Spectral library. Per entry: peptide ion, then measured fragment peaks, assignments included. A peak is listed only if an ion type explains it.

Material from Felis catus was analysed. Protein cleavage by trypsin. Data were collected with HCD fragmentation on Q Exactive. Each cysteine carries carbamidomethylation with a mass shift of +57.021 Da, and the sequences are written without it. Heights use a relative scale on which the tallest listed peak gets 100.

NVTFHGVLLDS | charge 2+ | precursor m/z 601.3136
106.050; 25 "y1"
110.072; 20 "imm(H)"
120.081; 31 "imm(F)"
173.129; 6 "internal VT-CO"
183.113; 6 "internal VT-H2O"
186.124; 100 "a2"
195.088; 3 "internal HG"
199.181; 16 "internal LL-CO"
201.124; 14 "internal VT"
203.066; 37 "y2-H2O"
214.118; 17 "b2"
221.077; 45 "y2"
227.176; 8 "internal LL"
229.118; 23 "internal LD"
294.155; 6 "internal HGV"
316.151; 6 "y3-H2O"
342.202; 9 "internal LLD"
386.182; 7 "internal TFH"
443.203; 7 "internal TFHG"
599.294; 7 "b5"
656.316; 12 "b6"
727.386; 10 "a7"
738.357; 6 "b7-NH3"
755.383; 26 "b7"
868.470; 36 "b8"
970.497; 3 "y9-H2O"
981.547; 8 "b9"
988.513; 7 "y9"
Confidence in the match: 99%

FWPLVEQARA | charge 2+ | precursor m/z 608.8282
102.055; 5 "imm(E)"
120.081; 51 "imm(F)"
159.091; 11 "imm(W)"
183.149; 38 "internal PL-CO"
201.124; 7 "internal VE-CO"
211.144; 31 "internal PL"
229.116; 2 "internal VE"
246.157; 5 "y2"
306.160; 40 "a2"
310.213; 7 "internal PLV"
317.192; 4 "y3"
334.155; 24 "b2"
442.253; 44 "y8++"
445.251; 12 "y4"
574.294; 23 "y5"
673.362; 45 "y6"
786.445; 19 "y7"
866.470; 4 "y8-NH3"
883.499; 100 "y8"
Confidence in the match: 99%